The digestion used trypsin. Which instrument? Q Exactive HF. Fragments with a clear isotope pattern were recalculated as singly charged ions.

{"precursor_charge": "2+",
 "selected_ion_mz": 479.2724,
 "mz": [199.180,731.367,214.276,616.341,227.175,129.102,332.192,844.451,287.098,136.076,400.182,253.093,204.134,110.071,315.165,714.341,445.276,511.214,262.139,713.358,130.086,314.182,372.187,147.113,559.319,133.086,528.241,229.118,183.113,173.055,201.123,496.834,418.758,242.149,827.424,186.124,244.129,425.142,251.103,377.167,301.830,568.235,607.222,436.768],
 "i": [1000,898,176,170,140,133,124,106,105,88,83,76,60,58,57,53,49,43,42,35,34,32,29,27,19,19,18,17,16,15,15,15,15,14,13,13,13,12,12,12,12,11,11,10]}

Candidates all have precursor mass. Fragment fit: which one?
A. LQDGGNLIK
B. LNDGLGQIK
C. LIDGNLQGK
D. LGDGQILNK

C fits best. Counting the matched b and y ions gives 3 for A, 4 for B, 9 for C and 2 for D.

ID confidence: almost certain
Peak labels: 199.180 is a2; 731.367 is y7; 616.341 is y6; 227.175 is b2; 129.102 is y1-H2O; 332.192 is y3; 844.451 is y8; 287.098 is int. DGN; 400.182 is int. IDGN; 204.134 is y2; 315.165 is y3-NH3; 714.341 is y7-NH3; 445.276 is y4; 713.358 is y7-H2O; 130.086 is y1-NH3; 314.182 is y3-H2O; 147.113 is y1; 559.319 is y5; 229.118 is int. ID; 173.055 is int. DG; 201.123 is int. ID-CO; 242.149 is int. LQ; 827.424 is y8-NH3; 186.124 is y2-H2O